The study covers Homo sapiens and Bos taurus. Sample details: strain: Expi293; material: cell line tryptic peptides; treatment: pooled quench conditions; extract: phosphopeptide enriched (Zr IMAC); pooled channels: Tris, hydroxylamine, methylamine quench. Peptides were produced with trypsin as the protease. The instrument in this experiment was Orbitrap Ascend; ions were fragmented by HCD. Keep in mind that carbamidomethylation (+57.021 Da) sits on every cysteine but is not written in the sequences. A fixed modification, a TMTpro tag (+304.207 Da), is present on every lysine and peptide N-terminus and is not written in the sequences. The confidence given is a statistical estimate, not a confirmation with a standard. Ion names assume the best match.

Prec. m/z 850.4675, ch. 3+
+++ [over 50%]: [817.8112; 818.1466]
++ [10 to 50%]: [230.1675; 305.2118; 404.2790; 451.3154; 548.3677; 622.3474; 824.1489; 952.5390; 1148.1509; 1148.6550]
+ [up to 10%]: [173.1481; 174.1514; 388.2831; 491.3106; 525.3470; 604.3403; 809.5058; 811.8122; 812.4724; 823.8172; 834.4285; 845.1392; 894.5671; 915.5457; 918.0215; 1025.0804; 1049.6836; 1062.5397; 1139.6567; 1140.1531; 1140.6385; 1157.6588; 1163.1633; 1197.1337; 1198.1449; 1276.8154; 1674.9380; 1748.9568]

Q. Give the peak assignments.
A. 451.3154 -> y1 +K | 548.3677 -> y2 +P | 404.2790 -> b1 +V | 491.3106 -> b2 +S | 622.3474 -> b3 +M | 834.4285 -> b5 +PD | 1062.5397 -> b7 +VE | 918.0215 -> b11²⁺ | 1049.6836 -> y4-H3PO4 | 525.3470 -> y4-H3PO4²⁺ | 1276.8154 -> y6-H3PO4 | 809.5058 -> y9-H3PO4²⁺ | 915.5457 -> y11-H3PO4²⁺ | 604.3403 -> b3-H2O | 952.5390 -> b12-H3PO4²⁺ | 817.8112 -> p-H3PO4³⁺ | 305.2118 -> whole tag | 818.1466 -> p-H3PO4³⁺ M+1

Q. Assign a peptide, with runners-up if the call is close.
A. VSMPDVELNLKS[Phospho]PK
Reliability: firm
Other contenders: nothing close

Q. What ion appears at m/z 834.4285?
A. What appears at m/z 834.4285 is b5, namely the first 5 residues (VSMPD), charge 1+.

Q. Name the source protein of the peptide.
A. Neuroblast differentiation-associated protein AHNAK (AHNAK, Q09666, Homo sapiens), residues 3415 to 3428.

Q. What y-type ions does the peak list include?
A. y1 and y2.

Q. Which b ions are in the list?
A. b1, b2, b3, b5, b7 and b11.